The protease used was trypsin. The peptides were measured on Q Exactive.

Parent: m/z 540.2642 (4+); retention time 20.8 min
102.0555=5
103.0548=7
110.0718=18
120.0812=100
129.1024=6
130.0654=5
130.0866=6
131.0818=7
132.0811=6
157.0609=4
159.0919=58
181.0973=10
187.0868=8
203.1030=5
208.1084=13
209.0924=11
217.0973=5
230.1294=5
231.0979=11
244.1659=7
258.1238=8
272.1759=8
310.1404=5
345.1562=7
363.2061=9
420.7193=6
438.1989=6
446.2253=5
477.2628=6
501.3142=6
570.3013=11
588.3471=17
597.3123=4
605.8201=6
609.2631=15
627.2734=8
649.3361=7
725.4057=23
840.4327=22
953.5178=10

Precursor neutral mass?
Computed: 2157.028 Da. Method: (m/z − 1.00728) × 4.

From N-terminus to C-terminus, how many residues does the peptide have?
Residues: 19.

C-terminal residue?
Lysine, symbol K.

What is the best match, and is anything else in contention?
QPTEGNFSSAWIDHSTRPK
Reliability: 0.99
Could also be: n/a

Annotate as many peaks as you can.
102.0555  immonium E
110.0718  immonium H
120.0812  immonium F
129.1024  y1-H2O
130.0866  y1-NH3
159.0919  immonium W
203.1030  int. TE-CO
208.1084  b2-H2O
209.0924  b2-NH3
230.1294  int. AW-CO
231.0979  int. TE
244.1659  y2
258.1238  int. AW
310.1404  b3-NH3
345.1562  int. SAW
363.2061  y6^2+
420.7193  y7^2+
438.1989  b4-H2O
477.2628  y8^2+
501.3142  y4
570.3013  y9^2+
588.3471  y5
597.3123  y10-NH3^2+
605.8201  y10^2+
609.2631  b6-H2O
627.2734  b6
649.3361  y11^2+
725.4057  y6
840.4327  y7
953.5178  y8

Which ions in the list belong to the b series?
b6.

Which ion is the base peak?
The peak at m/z 120.0812 is assigned to immonium F, which represents the immonium ion of phenylalanine.

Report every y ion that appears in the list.
y2, y4, y5, y6, y7, y8, y9, y10 and y11.